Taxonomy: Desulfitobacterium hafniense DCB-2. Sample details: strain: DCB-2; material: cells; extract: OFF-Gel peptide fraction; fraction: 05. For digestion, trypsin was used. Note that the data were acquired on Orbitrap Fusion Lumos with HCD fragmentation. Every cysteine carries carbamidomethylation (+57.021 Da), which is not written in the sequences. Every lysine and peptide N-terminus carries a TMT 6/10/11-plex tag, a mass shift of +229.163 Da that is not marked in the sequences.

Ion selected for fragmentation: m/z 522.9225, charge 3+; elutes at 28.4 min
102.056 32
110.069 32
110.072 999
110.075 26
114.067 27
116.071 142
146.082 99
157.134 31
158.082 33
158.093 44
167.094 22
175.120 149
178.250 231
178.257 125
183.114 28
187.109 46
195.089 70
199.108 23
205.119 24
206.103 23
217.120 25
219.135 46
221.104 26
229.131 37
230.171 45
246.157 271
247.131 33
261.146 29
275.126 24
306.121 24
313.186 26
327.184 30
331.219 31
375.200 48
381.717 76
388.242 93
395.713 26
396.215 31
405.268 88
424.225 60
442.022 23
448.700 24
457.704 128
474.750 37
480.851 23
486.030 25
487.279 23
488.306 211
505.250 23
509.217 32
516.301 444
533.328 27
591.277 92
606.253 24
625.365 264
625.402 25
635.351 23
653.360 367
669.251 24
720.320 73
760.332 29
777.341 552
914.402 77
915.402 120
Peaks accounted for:
110.072  imm(H)
777.341  y7
516.301  b3
653.360  b4
246.157  y2
625.365  a4
488.306  a3
175.120  y1
457.704  y8++
388.242  b2
591.277  y5
914.402  y8
720.320  y6
195.089  HG internal
424.225  b6++
375.200  y3
230.171  tag ion
158.093  y1-NH3
229.131  y2-NH3
247.131  HH-CO internal
102.056  imm(E)
331.219  b1
327.184  b4++
395.713  b5++
275.126  HH internal
448.700  y8-H2O++
635.351  b4-H2O
167.094  HG-CO internal
Assignment: TGQHHGESEEAR
How sure: 99%
Mods: only the fixed ones
Elemental formula: C60[13C]4H100N21[15N]O24
Monoisotopic mass: 1565.7385 Da
Precursor mass error: +4.5 ppm
Matched intensity: 72%
Bonds covered: 10 of 11
Species: Desulfitobacterium hafniense
Measured neutral mass: 1565.746 Da